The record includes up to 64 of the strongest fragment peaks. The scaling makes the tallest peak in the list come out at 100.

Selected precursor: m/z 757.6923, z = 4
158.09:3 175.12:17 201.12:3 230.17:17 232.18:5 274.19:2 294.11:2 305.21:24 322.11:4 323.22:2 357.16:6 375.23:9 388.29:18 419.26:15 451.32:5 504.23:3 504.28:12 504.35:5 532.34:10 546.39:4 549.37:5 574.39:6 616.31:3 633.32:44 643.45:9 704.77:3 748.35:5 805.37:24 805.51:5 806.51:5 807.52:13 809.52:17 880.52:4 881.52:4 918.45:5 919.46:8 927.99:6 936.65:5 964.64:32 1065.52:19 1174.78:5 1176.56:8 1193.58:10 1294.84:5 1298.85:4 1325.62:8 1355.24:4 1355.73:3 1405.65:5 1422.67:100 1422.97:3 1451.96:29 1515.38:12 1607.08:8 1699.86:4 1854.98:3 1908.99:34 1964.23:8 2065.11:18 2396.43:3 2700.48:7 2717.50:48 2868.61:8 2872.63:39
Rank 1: (tmtpro)-NLK(tmtpro)PIK(tmtpro)PMQFLGDEETVR
Confidence in the match: very strong, 99%
Mods: a TMTpro tag on the N-terminus, a TMTpro tag on K3 and a TMTpro tag on K6; Elemental formula: C118[13C]21H230N28[15N]6O37S; Calculated mass: 3026.7408 Da; Precursor mass error: -0.2 ppm; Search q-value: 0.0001; Protein match: Phosphoglycerate mutase 1 (Pgam1, Q9DBJ1); Precursor neutral mass: 3026.740 Da; Order not fixed by the main ion series: P4-I5, P7-M8
Assignments: 158.09: y1-NH3; 175.12: y1; 274.19: y2; 305.21: tag ion; 357.16: internal PMQ; 375.23: y3; 419.26: b1; 504.23: internal PMQF; 504.28: y4; 504.35: a2; 532.34: b2; 633.32: y5; 643.45: internal LK(tmtpro)P; 748.35: y6; 805.37: y7; 918.45: y8; 936.65: a3; 964.64: b3; 1065.52: y9; 1174.78: b5; 1176.56: y10-NH3; 1193.58: y10; 1607.08: b6

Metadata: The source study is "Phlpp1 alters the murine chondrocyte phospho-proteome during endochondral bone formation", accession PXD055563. Sampled organism(s): Mus musculus. Experimental condition: material: chondrocytes; extract: total protein (unenriched); fraction: 08. Digested with trypsin. Instrument for these spectra: Orbitrap Fusion Lumos.